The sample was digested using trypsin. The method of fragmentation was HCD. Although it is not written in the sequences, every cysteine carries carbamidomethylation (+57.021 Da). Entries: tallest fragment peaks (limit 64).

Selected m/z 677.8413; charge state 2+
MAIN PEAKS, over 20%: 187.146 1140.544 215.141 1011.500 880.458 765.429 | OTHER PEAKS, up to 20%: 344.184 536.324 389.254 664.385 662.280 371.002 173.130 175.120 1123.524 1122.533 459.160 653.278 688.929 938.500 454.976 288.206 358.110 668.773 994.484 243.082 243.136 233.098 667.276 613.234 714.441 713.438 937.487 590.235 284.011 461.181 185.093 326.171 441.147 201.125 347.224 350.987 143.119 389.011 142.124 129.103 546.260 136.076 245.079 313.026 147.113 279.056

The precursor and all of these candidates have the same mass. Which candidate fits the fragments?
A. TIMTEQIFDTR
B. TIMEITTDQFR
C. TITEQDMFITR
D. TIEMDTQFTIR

D

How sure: 99%
Ions assigned:
175.120: y1
187.146: a2
215.141: b2
243.136: int. IE
288.206: y2
326.171: b3-H2O
344.184: b3
389.254: y3
536.324: y4
664.385: y5
765.429: y6
880.458: y7
994.484: y8-NH3
1011.500: y8
1122.533: y9-H2O
1123.524: y9-NH3
1140.544: y9